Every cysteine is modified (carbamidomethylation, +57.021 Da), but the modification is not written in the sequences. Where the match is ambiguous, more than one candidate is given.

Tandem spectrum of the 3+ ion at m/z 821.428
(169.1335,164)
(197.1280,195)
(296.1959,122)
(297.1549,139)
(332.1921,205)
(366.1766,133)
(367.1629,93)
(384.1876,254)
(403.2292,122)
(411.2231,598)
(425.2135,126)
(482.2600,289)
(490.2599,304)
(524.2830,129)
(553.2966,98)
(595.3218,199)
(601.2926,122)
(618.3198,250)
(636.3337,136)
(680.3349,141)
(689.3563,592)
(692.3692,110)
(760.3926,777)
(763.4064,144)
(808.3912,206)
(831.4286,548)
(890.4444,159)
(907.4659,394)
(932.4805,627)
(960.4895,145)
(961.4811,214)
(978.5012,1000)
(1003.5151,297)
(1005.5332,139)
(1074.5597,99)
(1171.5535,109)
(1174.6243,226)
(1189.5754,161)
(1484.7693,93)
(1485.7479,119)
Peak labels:
169.1335: int. PV-CO
197.1280: int. PV
296.1959: int. PVV
297.1549: int. PAQ
332.1921: y3
366.1766: b4-H2O
367.1629: b4-NH3
384.1876: b4
403.2292: y4
411.2231: int. PVVD
425.2135: int. PAQQ
482.2600: int. PVVDA
490.2599: y5
524.2830: int. PAQQV
553.2966: int. PVVDAA
595.3218: int. PAQQVA
601.2926: y6-NH3
618.3198: y6
680.3349: b7
689.3563: y7
760.3926: y8
808.3912: b8
831.4286: y9
890.4444: b9-NH3
907.4659: b9
932.4805: y10
960.4895: b10-H2O
961.4811: b10-NH3
978.5012: b10
1003.5151: y11
1074.5597: y12
1174.6243: b12
1189.5754: y13
1484.7693: y16
Candidate: QSPAPAQQVAPVVDAATAAAQSANAK
Confidence: 99%
Molecular formula: C104H172N32O37 | Theoretical neutral mass: 2461.2561 Da | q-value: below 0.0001 | Taxon: Sordaria macrospora | Residues whose order the peaks leave open: Q1-A4, P5-Q7, P11-V12, N24-K26

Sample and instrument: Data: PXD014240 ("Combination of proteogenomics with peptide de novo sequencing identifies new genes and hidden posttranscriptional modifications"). Organism of origin: Sordaria macrospora. Recorded for this sample: strain: R19027 (wild type); genotype: wild type; genome: PRJNA391581; material: mycelium; time: 7 days; medium: BMM liquid medium; method: trypsin digestion, pH 8. Digest: trypsin.